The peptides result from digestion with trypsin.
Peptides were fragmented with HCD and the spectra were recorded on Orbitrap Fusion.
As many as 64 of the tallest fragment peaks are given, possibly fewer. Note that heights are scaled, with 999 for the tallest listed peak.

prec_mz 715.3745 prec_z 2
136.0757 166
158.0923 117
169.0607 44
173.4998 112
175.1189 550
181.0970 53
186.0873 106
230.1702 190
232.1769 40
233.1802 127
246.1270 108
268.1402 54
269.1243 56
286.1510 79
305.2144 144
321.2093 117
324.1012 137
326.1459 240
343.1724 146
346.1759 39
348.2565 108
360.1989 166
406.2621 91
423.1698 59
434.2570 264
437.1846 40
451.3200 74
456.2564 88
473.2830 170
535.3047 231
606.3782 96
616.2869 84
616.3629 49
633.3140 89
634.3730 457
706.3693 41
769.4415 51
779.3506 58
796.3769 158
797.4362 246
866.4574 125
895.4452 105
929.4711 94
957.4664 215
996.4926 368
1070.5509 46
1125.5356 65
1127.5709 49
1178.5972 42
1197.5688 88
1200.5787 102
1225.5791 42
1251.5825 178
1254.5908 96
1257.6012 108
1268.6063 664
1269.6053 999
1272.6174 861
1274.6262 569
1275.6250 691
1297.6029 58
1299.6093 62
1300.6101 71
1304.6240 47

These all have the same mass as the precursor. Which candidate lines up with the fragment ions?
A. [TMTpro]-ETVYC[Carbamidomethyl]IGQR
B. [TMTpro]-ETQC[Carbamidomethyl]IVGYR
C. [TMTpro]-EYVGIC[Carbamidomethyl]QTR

Result: A, [TMTpro]-ETVYC[Carbamidomethyl]IGQR. A count of matched b and y ions gives 14 for A, 5 for B and 3 for C.

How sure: 0.99
Interpreted peaks: 175.12 [y1 +R], 360.20 [y3 +GQ], 473.28 [y4 +I], 633.31 [y5 +C[Carbamidomethyl]], 796.38 [y6 +Y], 895.45 [y7 +V], 996.49 [y8 +T], 434.26 [b1 +[TMTpro]-E], 535.30 [b2 +T], 634.37 [b3 +V], 797.44 [b4 +Y], 957.47 [b5 +C[Carbamidomethyl]], 1070.55 [b6 +I], 1127.57 [b7 +G], 158.09 [y1-NH3], 286.15 [y2-NH3], 343.17 [y3-NH3], 456.26 [y4-NH3], 616.29 [y5-NH3], 779.35 [y6-NH3], 616.36 [b3-H2O], 406.26 [a1], 606.38 [a3], 769.44 [a4], 929.47 [a5], 706.37 [precursor-H2O++], 423.17 [internal VYC[Carbamidomethyl]], 437.18 [internal YC[Carbamidomethyl]I], 136.08 [Imm-Y], 305.21 [intact tag]